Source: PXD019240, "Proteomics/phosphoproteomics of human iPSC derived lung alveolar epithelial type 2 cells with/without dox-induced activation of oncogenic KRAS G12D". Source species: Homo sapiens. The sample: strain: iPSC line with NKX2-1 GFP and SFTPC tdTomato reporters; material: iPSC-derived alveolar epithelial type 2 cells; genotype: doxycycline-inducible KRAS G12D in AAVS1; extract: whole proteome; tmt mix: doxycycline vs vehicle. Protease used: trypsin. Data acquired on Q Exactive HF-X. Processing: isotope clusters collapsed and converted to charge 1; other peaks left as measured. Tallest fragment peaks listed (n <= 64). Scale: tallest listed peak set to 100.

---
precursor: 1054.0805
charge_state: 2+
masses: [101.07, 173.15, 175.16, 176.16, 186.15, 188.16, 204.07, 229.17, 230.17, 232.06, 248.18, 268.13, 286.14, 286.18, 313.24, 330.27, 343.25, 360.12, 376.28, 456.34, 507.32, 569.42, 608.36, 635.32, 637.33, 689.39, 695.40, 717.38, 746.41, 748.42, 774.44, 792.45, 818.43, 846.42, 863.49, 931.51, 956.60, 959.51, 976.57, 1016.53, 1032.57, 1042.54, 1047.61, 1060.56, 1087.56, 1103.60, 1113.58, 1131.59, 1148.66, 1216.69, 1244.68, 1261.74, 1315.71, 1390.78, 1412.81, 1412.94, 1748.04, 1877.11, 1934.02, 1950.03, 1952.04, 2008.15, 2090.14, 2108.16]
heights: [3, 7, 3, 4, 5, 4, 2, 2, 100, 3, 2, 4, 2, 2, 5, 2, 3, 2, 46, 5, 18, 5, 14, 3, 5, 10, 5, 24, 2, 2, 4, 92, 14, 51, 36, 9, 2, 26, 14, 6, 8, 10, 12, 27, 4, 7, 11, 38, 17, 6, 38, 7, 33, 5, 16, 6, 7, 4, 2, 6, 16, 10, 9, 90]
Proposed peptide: [TMT6plex]-MQK[Succinyl]EITALAPSTMK[TMT6plex] (prob. 90%)
Modified residues: a TMT 6/10/11-plex tag on the N-terminus, succinylation on K3 and a TMT 6/10/11-plex tag on K14 | Calculated mass: 2106.1470 Da | Intensity explained: 74% | Backbone bonds with an ion: 11 of 13 | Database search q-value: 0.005 | Precursor neutral mass: 2106.146 Da
Matched peaks: 101.07 immonium Q | 230.17 tag ion | 268.13 PST-18 internal | 286.14 PST internal | 286.18 ITA internal | 376.28 y1 | 507.32 y2 | 608.36 y3 | 689.39 a3 | 695.40 y4 | 717.38 b3 | 774.44 y5-18 | 792.45 y5 | 818.43 a4 | 846.42 b4 | 863.49 y6 | 931.51 a5 | 959.51 b5 | 976.57 y7 | 1032.57 a6 | 1042.54 b6-18 | 1047.61 y8 | 1060.56 b6 | 1103.60 a7 | 1113.58 b7-18 | 1131.59 b7 | 1148.66 y9 | 1216.69 a8 | 1244.68 b8 | 1261.74 y10 | 1315.71 b9 | 1390.78 y11